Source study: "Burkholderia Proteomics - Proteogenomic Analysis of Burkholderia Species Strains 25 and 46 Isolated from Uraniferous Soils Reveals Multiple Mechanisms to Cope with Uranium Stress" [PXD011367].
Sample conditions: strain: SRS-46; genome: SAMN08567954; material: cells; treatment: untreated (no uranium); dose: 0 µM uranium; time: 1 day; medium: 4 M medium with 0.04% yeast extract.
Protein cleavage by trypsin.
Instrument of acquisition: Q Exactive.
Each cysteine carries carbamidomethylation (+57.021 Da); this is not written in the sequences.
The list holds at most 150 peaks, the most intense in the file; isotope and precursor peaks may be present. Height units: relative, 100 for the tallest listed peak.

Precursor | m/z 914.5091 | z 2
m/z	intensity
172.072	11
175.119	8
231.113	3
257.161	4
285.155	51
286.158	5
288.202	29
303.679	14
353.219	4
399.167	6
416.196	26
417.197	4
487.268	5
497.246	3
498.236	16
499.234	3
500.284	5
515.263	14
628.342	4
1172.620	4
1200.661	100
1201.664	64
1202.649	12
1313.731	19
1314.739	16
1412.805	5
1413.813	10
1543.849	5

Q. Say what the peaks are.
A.
172.072 → b2
175.119 → y1
257.161 → a3
285.155 → b3
286.158 → b3 13C
288.202 → y2
399.167 → b4-NH3
416.196 → b4
417.197 → b4 13C
487.268 → a5
498.236 → b5-NH3
499.234 → b5-NH3 13C
500.284 → y4
515.263 → b5
628.342 → b6
1200.661 → y10
1201.664 → y10 13C
1313.731 → y11
1314.739 → y11 13C
1412.805 → y12
1543.849 → y13

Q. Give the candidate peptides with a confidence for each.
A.
1) NGLMVIPLFETIPDLR (confident)